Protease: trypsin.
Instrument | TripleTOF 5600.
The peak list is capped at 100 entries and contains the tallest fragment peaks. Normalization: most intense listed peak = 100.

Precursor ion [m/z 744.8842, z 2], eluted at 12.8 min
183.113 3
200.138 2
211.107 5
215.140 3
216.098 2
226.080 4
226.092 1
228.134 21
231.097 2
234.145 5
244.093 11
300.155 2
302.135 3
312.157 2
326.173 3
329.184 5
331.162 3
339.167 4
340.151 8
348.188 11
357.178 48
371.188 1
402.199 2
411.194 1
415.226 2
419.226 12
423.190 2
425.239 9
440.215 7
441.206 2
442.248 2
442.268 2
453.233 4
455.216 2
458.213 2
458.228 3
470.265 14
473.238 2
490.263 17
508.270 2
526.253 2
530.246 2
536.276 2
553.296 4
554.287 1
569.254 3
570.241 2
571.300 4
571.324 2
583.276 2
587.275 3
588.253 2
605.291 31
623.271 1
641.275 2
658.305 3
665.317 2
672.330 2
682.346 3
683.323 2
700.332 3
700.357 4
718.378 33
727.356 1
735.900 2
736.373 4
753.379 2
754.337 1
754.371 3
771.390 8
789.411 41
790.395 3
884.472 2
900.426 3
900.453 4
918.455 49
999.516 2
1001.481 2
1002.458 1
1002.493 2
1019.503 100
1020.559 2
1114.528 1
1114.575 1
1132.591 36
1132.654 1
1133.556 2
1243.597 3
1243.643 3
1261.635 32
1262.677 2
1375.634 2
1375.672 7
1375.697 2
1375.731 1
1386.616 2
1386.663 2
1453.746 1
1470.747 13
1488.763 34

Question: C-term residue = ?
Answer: Lysine (K)

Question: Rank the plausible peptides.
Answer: INELTEALDAANSK 99%

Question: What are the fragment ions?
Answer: 200.138 [a2]; 211.107 [b2-NH3]; 215.140 [internal LT]; 216.098 [internal NE-CO]; 228.134 [b2]; 231.097 [internal TE]; 234.145 [y2]; 244.093 [internal NE]; 300.155 [internal ALD]; 302.135 [internal TEA]; 329.184 [a3]; 331.162 [y3-NH3]; 339.167 [b3-H2O]; 340.151 [b3-NH3]; 348.188 [y3]; 357.178 [b3]; 402.199 [y4-NH3]; 419.226 [y4]; 442.268 [a4]; 453.233 [b4-NH3]; 458.228 [internal NELT]; 470.265 [b4]; 473.238 [y5-NH3]; 490.263 [y5]; 553.296 [b5-H2O]; 554.287 [b5-NH3]; 587.275 [y6-H2O]; 605.291 [y6]; 682.346 [b6-H2O]; 683.323 [b6-NH3]; 700.357 [b6]; 718.378 [y7]; 736.373 [p-NH3²⁺]; 753.379 [b7-H2O]; 754.371 [b7-NH3]; 771.390 [b7]; 789.411 [y8]; 884.472 [b8]; 918.455 [y9]; 1019.503 [y10]; 1114.575 [y11-H2O]; 1132.591 [y11]; 1261.635 [y12]; 1375.672 [y13]; 1488.763 [p]

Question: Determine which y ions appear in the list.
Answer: y2, y3, y4, y5, y6, y7, y8, y9, y10, y11, y12 and y13.

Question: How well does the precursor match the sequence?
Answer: Error in ppm: +4.8 (calculated m/z 744.8807).

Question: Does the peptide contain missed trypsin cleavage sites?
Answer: Zero missed sites.